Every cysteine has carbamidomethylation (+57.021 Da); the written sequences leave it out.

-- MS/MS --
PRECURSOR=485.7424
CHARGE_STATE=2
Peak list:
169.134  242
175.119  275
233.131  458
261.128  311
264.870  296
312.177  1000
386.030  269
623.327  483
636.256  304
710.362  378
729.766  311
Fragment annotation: 175.119 is y1 +R | 312.177 is y2 +H | 623.327 is y5 +PVD | 710.362 is y6 +S | 261.128 is b2 +M(ox)L | 233.131 is a2
Proposed peptide: M(ox)LSPVDHR [firm]
Chemical formula: C40H67N13O13S; Theoretical neutral mass: 969.4702 Da; Cleavages seen: 4 of 7; Protein's organism: Trichoplusia ni; Observed mass: 969.470 Da

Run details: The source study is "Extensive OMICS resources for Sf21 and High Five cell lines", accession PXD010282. The study covers Spodoptera frugiperda and Trichoplusia ni. Recorded for this sample: strain: High Five; material: cells; extract: tryptic peptides, high pH reversed-phase prefractionated; method: MaxQuant Andromeda peak list, HCD FTMS. Enzyme: trypsin. Note that fragments of known charge are reported as if singly charged.